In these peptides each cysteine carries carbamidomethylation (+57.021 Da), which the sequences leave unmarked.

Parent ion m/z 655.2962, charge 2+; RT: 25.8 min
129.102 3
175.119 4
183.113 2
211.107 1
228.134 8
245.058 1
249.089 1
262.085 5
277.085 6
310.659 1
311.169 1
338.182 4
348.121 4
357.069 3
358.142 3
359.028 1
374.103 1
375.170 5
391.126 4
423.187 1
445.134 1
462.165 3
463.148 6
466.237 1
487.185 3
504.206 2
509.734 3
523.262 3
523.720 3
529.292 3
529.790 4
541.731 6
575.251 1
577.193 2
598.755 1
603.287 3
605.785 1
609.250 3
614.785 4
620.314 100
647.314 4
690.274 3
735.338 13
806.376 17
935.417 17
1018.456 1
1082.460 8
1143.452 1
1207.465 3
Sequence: LNM(+15.99)EADPGQYR
Reliability: 99%
PTMs: oxidation on M3 | Molecular formula: C54H84N16O20S | Precursor mass error: +0.8 ppm | Share of listed intensity explained: 85% | Bond coverage: 10 of 10 | From protein: Basigin (BSG, P35613) | Organism: Homo sapiens | Order not fixed by the main ion series: none
Peak assignments: 175.119 (y(1)); 338.182 (y(2)); 466.237 (y(3)); 523.262 (y(4)); 620.314 (y(5)); 310.659 (y(5)(2+)); 735.338 (y(6)); 806.376 (y(7)); 935.417 (y(8)); 1082.460 (y(9)); 541.731 (y(9)(2+)); 598.755 (y(10)(2+)); 228.134 (b(2)); 375.170 (b(3)); 504.206 (b(4)); 575.251 (b(5)); 690.274 (b(6)); 603.287 (y(5)-NH3); 1018.456 (y(9)-CH4SO); 509.734 (y(9)-CH4SO(2+)); 211.107 (b(2)-NH3); 311.169 (b(3)-CH4SO); 358.142 (b(3)-NH3); 487.185 (b(4)-NH3); 249.089 (M(+15.99)E-CO internal); 262.085 (NM(+15.99) internal); 277.085 (M(+15.99)E internal); 348.121 (M(+15.99)EA internal); 391.126 (NM(+15.99)E internal); 462.165 (NM(+15.99)EA internal); 463.148 (M(+15.99)EAD internal)

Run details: This one is from Homo sapiens. Ions fragmented via HCD.